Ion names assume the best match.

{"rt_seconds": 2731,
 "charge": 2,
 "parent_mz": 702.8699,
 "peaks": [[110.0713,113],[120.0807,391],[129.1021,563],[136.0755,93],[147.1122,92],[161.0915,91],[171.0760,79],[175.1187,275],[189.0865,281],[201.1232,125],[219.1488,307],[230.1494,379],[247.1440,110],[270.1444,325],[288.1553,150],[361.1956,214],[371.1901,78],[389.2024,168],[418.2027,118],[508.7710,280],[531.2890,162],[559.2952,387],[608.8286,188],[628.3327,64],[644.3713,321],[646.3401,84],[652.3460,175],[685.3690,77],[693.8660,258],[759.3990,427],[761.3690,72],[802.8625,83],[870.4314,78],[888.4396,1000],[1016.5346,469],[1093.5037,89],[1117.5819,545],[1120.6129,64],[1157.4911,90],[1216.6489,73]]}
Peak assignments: 175.1187 [y1 +R], 418.2027 [y3 +NE], 531.2890 [y4 +L], 644.3713 [y5 +I], 759.3990 [y6 +D], 888.4396 [y7 +E], 1016.5346 [y8 +K], 508.7710 [y8 2+], 1117.5819 [y9 +T], 559.2952 [y9 2+], 1216.6489 [y10 +V], 608.8286 [y10 2+], 652.3460 [y11 2+ +S], 189.0865 [b2 +TS], 288.1553 [b3 +V], 389.2024 [b4 +T], 646.3401 [b6 +KE], 761.3690 [b7 +D], 870.4314 [y7-H2O], 171.0760 [b2-H2O], 270.1444 [b3-H2O], 371.1901 [b4-H2O], 628.3327 [b6-H2O], 161.0915 [a2], 693.8660 [precursor-H2O 2+], 201.1232 [internal VT], 230.1494 [internal TK]
Top hit: TSVTKEDILNER
How sure: very high, 99%
Other candidates: none
Mods: none; Chemical formula: C58H101N17O23; Calculated mass: 1403.7256 Da; Mass error: -0.3 ppm; Intensity explained: 74%; Bonds covered: 10 of 11; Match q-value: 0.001; Order not shown by the fragments: N10-E11

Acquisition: Sampled organism(s): Maribacter sp. MAR_2009_72. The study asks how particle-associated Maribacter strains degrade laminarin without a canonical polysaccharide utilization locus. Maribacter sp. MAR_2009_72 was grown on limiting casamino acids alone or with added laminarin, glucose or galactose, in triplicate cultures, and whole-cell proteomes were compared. Sample conditions: strain: MAR_2009_72 (DSM 29384); material: cells; medium: HaHa_100V with 0.3 g/L casamino acids; treatment: galactose; dose: 2 g/L; time: harvest at OD600 0.25. Proteolysis was carried out with trypsin. The fragmentation method was HCD, and the measurements were made on Q Exactive HF.